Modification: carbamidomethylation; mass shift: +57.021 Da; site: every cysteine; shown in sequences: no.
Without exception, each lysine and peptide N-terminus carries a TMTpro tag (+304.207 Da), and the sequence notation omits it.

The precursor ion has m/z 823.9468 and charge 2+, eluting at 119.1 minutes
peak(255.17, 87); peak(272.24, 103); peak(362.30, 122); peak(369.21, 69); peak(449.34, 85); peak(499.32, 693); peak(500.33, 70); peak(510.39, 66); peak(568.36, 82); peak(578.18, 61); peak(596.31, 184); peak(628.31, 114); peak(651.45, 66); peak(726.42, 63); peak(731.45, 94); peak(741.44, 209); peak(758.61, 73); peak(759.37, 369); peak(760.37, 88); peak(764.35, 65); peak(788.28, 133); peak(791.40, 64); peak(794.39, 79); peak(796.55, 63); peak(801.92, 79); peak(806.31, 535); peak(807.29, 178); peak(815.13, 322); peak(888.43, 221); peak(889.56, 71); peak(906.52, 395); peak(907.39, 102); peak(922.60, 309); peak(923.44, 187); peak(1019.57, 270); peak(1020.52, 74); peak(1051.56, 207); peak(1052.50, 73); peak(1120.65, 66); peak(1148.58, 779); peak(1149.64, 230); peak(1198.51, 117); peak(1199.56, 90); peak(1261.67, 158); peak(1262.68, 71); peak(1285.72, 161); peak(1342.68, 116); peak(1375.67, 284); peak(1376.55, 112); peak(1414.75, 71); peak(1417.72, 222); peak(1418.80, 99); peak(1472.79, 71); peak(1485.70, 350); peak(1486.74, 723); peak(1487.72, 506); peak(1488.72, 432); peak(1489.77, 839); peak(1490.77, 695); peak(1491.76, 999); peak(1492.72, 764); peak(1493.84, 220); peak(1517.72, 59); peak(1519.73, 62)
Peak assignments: {"272.24": "y(2)", "499.32": "y(4)", "628.31": "y(5)", "741.44": "y(6)", "1051.56": "y(8)", "1198.51": "y(9)", "1285.72": "y(10)", "362.30": "b(1)", "449.34": "b(2)", "596.31": "b(3)", "759.37": "b(4)", "906.52": "b(5)", "1019.57": "b(6)", "1148.58": "b(7)", "1261.67": "b(8)", "1375.67": "b(9)", "1472.79": "b(10)", "255.17": "y(2)-NH3", "369.21": "y(3)-NH3", "578.18": "b(3)-H2O", "568.36": "a(3)", "731.45": "a(4)", "1120.65": "a(7)", "888.43": "y(7) or b(5)-H2O", "815.13": "p-H2O++", "500.33": "y(4) isotope", "760.37": "b(4) isotope", "907.39": "b(5) isotope", "1020.52": "b(6) isotope", "1052.50": "y(8) isotope", "1149.64": "b(7) isotope", "1199.56": "y(9) isotope", "1262.68": "b(8) isotope", "1376.55": "b(9) isotope"}
Best match: GSFYFLELNPR [secure, 99%]
Cleavages seen: 10 of 10
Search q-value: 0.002
Source protein: Acetyl-CoA carboxylase 1 (ACACA, Q13085)
Protein positions: 431-441
Protein's organism: Homo sapiens
Observed mass: 1645.879 Da
Peptide ends: one end was not made by the enzyme
Residues whose order the peaks leave open: none

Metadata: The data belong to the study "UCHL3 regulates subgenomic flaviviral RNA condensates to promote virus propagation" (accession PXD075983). Sample origin: Homo sapiens. Recorded for this sample: strain: HEK293; material: streptavidin pulldown of cell lysate; extract: biotinylated proteins (BASU proximity labelling, streptavidin enrichment); mixed conditions: ZIKV sfRNA-BoxB or control RNA motif, Zika virus or mock infection. Cleaved with trypsin. Peptides were fragmented with CID and the spectra were recorded on Q Exactive HF. Fragment tolerance: 0.5 m/z.